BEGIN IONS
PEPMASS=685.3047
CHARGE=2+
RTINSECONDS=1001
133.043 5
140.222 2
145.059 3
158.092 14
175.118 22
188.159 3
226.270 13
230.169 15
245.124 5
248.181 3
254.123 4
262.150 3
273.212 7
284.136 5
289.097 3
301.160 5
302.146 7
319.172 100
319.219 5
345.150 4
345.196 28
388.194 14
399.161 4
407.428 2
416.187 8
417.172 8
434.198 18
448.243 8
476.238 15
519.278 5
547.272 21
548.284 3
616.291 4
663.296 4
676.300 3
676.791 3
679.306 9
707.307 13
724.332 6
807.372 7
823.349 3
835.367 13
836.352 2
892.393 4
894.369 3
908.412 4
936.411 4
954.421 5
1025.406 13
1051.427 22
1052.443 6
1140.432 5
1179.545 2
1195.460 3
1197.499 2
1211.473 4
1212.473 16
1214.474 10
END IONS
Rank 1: [TMT6plex]-DMAC[Carbamidomethyl]QTN[Deamidated]GSR 99%
Theoretical neutral mass: 1368.5965 Da
Mass error: -1.2 ppm
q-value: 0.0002
Protein match: Microtubule cross-linking factor 1 (MTCL1, Q9Y4B5)
Residues: 1625-1634
Organism: Homo sapiens
Stretches of unproven order: none
Labelled peaks:
133.043  Imm-C(cam)
145.059  internal-GS
158.092  y1-NH3
175.118  y1
230.169  cleaved tag
245.124  y2-NH3
262.150  y2
289.097  internal-C[Carbamidomethyl]Q
301.160  y3-H2O
302.146  y3-NH3
319.172  y3
345.196  b1
416.187  y4-H2O
417.172  y4-NH3
434.198  y4
448.243  a2
476.238  b2
519.278  a3
547.272  b3
663.296  y6
676.300  prec-H2O 2+
676.791  prec-NH3 2+
679.306  a4
707.307  b4
807.372  a5
835.367  b5
894.369  y8
908.412  a6
936.411  b6
1025.406  y9
1051.427  b7

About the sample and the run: This one is from Homo sapiens. Experimental condition: strain: SaOS-2; material: osteosarcoma cells; tmt mix: MST4 overexpression and empty vector control, three replicates each. The proteins had been digested by trypsin. Which instrument and fragmentation? Orbitrap Fusion and HCD.